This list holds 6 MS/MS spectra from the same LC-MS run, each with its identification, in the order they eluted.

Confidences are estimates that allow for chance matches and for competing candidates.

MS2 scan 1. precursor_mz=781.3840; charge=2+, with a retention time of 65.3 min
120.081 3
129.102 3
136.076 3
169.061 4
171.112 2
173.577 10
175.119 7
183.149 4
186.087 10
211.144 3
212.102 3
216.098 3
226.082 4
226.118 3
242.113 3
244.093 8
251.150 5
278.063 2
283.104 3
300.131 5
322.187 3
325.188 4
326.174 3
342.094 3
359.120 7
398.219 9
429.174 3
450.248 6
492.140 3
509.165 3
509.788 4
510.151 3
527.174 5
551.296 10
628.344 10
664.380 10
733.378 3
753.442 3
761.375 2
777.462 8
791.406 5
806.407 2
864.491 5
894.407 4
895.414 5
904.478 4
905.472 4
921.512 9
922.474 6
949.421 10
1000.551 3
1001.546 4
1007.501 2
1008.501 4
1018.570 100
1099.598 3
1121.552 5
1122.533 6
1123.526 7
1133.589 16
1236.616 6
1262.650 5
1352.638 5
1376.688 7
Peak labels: 175.119 is y_1, 322.187 is y_2, 450.248 is y_3, 551.296 is y_4, 664.380 is y_5, 777.462 is y_6, 864.491 is y_7, 921.512 is y_8, 1018.570 is y_9, 509.788 is y_9^2+, 1133.589 is y_10, 1262.650 is y_11, 1376.688 is y_12, 186.087 is b_2, 300.131 is b_3, 429.174 is b_4, 904.478 is y_8-NH3, 1000.551 is y_9-H2O, 1001.546 is y_9-NH3, 169.061 is b_2-NH3, 283.104 is b_3-NH3, 527.174 is b_5-NH3, 216.098 is int(NE-CO), 226.082 is int(NE-H2O), 242.113 is int(PGS), 244.093 is int(NE), 359.120 is int(NED), 120.081 is imm(F)
Top candidate: GQNEDPGSLLTQFR
Reliability: almost certain

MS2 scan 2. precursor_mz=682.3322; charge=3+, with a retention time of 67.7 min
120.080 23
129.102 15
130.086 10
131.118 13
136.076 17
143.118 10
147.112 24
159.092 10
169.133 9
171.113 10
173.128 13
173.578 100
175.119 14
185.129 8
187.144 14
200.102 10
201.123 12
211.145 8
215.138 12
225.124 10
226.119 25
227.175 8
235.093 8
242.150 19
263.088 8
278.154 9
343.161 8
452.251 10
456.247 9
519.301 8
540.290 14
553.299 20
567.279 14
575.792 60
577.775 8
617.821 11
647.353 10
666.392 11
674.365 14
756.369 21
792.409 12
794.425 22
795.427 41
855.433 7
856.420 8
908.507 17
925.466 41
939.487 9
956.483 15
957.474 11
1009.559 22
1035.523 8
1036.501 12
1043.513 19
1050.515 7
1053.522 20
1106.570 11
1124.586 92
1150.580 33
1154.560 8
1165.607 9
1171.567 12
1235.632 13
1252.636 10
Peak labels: 175.119 is y_1, 540.290 is y_4, 756.369 is y_6, 855.433 is y_7, 956.483 is y_8, 1043.513 is y_9, 1171.567 is y_10, 792.409 is y_14^2+, 263.088 is b_2, 1154.560 is y_10-NH3, 577.775 is y_10-NH3^2+, 235.093 is a_2
Top candidate: LC[+45.9877]AQLEGLQSTVTDHVER
Reliability: highly likely

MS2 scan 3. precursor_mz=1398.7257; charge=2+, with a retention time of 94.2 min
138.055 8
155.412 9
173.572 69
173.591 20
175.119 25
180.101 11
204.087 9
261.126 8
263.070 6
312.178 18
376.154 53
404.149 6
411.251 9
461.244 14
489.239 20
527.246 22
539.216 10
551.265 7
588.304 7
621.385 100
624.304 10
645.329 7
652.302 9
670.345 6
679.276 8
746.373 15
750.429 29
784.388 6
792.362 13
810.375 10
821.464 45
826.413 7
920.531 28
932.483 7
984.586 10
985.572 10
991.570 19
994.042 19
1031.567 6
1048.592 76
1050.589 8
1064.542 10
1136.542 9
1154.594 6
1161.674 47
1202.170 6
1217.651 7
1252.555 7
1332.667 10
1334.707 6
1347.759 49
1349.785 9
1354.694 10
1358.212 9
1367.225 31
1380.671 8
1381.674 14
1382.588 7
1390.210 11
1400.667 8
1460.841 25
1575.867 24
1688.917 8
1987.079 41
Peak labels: 175.119 is y_1, 312.178 is y_2, 411.251 is y_3, 621.385 is y_5, 750.429 is y_6, 821.464 is y_7, 920.531 is y_8, 991.570 is y_9, 1048.592 is y_10, 1161.674 is y_11, 1347.759 is y_12, 1460.841 is y_13, 1575.867 is y_14, 1987.079 is y_18, 994.042 is y_18^2+, 261.126 is b_2, 376.154 is b_3, 489.239 is b_4, 652.302 is b_5, 810.375 is b_7, 1031.567 is y_10-NH3, 588.304 is b_5-CH4SO, 645.329 is b_6-CH4SO, 746.373 is b_7-CH4SO, 792.362 is b_7-H2O, 461.244 is a_4, 624.304 is a_5, 1390.210 is p-NH3^2+, 263.070 is int(M[+15.9949]D), 527.246 is int(PSNID), 539.216 is int(M[+15.9949]DLY)
Top candidate: LM[+15.9949]DLYGTPSNIDIWLGAVAEPLVHR
Reliability: almost certain

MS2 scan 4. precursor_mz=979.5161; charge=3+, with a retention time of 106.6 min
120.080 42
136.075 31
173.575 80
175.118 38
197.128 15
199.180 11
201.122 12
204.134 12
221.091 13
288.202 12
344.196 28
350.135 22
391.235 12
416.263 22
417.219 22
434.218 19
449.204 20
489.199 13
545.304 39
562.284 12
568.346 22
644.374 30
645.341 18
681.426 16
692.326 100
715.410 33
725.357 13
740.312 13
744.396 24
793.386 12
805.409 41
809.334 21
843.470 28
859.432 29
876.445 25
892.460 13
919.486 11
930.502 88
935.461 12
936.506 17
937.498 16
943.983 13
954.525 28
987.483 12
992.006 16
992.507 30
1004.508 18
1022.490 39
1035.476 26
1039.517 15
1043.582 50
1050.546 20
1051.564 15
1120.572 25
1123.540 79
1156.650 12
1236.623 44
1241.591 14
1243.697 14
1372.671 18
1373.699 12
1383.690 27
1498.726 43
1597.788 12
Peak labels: 175.118 is y_1, 288.202 is y_2, 416.263 is y_3, 545.304 is y_4, 644.374 is y_5, 715.410 is y_6, 843.470 is y_7, 930.502 is y_8, 1043.582 is y_9, 1243.697 is y_11, 992.006 is y_18^2+, 568.346 is b_5, 681.426 is b_6, 954.525 is b_9, 936.506 is b_9-H2O, 937.498 is b_9-NH3, 199.180 is a_2, 391.235 is int(PPPV), 992.507 is y_18^2+ iso1
Top candidate: LLNQVLGSEPPPVC[+45.9877]AESLLSQAVEQLR
Reliability: almost certain

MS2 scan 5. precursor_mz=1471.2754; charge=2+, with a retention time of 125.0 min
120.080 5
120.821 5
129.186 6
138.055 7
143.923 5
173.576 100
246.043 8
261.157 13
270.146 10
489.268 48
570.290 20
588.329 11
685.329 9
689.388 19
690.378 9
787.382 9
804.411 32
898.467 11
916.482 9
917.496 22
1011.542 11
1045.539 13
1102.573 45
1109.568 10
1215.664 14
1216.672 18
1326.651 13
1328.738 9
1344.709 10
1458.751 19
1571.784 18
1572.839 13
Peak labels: 261.157 is y_2, 489.268 is y_4, 588.329 is y_5, 689.388 is y_6, 804.411 is y_7, 917.496 is y_8, 1045.539 is y_9, 1102.573 is y_10, 1215.664 is y_11, 1458.751 is y_13, 916.482 is b_9, 787.382 is y_7-NH3, 570.290 is b_6-H2O, 898.467 is b_9-H2O, 1011.542 is b_10-H2O, 1216.672 is y_11 iso1
Top candidate: NSVSSLLSQLNNLLDQLGQLDTVDLNK
Reliability: highly likely

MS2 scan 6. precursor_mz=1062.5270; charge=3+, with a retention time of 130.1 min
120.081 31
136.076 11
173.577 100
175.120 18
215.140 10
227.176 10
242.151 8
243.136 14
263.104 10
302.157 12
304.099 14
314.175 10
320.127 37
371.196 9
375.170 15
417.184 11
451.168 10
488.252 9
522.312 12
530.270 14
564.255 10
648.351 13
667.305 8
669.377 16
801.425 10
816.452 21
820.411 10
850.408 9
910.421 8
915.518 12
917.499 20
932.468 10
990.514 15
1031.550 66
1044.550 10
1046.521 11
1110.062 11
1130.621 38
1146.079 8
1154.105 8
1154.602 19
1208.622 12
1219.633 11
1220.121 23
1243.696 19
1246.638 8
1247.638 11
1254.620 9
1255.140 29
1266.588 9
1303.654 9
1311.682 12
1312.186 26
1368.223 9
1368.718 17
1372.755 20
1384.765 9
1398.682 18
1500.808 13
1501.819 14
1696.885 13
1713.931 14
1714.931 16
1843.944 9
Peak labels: 175.120 is y_1, 522.312 is y_4, 669.377 is y_5, 816.452 is y_6, 917.499 is y_7, 1031.550 is y_8, 1130.621 is y_9, 1243.696 is y_10, 1372.755 is y_11, 1500.808 is y_12, 1713.931 is y_15, 990.514 is y_17^2+, 1154.105 is y_20^2+, 1219.633 is y_21^2+, 1255.140 is y_22^2+, 1311.682 is y_23^2+, 1368.223 is y_24^2+, 263.104 is b_2, 320.127 is b_3, 451.168 is b_4, 564.255 is b_5, 1696.885 is y_15-NH3, 1110.062 is y_19-NH3^2+, 1246.638 is y_22-NH3^2+, 215.140 is int(EL-CO), 243.136 is int(EL), 302.157 is int(GML), 304.099 is int(DGM), 371.196 is int(QEL), 417.184 is int(DGML), 120.081 is imm(F), 1154.602 is y_20^2+ iso1, 1312.186 is y_23^2+ iso1, 1368.718 is y_24^2+ iso1, 1501.819 is y_12 iso1, 1714.931 is y_15 iso1
Top candidate: FDGMLLAMAQQHEGGVQELVNTFFSFLR
Reliability: almost certain

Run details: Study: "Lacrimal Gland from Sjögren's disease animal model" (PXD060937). The sample analysed here came from Mus musculus. The study compares the lacrimal gland proteome of a mouse model of Sjögren's disease and aqueous-deficient dry eye with wild-type control mice. Lacrimal glands from 38-week-old male NOD-derived NOR/LtJ mice and age- and sex-matched BALB/c controls were analysed by label-free quantitative proteomics. The sample: material: lacrimal gland; strain: NOR/LtJ (NOD-derived); health: Sjögren's disease model (dry eye); time: 38 weeks of age; extract: urea lysate, S-Trap tryptic digest. Digested with trypsin. The instrument in this experiment was Orbitrap Fusion ETD; ions were fragmented by HCD.